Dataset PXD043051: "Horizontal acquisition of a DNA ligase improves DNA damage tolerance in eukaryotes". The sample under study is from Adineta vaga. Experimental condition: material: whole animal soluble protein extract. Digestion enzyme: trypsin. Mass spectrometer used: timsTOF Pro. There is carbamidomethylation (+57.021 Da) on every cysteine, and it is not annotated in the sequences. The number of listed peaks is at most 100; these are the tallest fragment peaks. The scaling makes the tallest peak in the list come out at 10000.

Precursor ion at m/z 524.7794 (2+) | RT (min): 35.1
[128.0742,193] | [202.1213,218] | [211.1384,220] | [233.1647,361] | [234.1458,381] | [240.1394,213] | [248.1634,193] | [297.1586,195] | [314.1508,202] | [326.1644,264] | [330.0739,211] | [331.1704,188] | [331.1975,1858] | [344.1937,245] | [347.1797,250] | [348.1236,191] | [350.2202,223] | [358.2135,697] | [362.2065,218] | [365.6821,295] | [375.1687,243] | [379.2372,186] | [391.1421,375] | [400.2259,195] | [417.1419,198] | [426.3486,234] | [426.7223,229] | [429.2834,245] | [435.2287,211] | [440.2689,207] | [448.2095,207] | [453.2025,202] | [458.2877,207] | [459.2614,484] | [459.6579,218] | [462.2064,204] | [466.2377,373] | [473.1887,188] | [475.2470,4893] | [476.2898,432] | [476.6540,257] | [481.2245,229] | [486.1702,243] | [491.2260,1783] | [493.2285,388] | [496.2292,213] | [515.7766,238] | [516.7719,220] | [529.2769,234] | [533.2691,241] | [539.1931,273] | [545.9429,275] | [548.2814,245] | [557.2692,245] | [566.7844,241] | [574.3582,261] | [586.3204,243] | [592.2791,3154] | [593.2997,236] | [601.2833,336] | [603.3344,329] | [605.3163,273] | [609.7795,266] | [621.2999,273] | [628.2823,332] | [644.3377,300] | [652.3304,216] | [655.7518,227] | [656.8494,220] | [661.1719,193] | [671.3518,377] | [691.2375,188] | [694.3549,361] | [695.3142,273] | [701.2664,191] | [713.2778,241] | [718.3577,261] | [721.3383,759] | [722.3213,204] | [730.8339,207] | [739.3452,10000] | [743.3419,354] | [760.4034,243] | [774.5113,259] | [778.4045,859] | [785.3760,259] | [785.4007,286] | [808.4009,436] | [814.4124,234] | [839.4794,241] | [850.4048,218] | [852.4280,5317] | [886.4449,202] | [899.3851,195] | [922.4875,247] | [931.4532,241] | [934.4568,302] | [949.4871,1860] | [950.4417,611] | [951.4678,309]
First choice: VPIFTCPSK
Confidence: confident, 99%
Modifications: only the fixed ones
Elemental formula: C48H77N11O13S
Explained intensity: 60%
Cleavages seen: 7 of 8
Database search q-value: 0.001
Protein match: Uncharacterized protein (EDS130_LOCUS41825, A0A815S5C6)
Position in protein: 30-38
Residues whose order the peaks leave open: S8-K9
Peak identities: [(739.3452, "y(6)"), (852.4280, "y(7)"), (475.2470, "y(8)++"), (592.2791, "y(5)"), (949.4871, "y(8)"), (331.1975, "y(3)"), (491.2260, "y(4)"), (721.3383, "y(6)-H2O"), (358.2135, "internal PIF"), (459.2614, "internal PIFT"), (234.1458, "y(2)"), (466.2377, "y(8)-H2O++"), (718.3577, "b(6)"), (515.7766, "precursor-H2O++"), (426.7223, "y(7)++"), (362.2065, "internal IFT"), (722.3213, "y(6)-NH3")]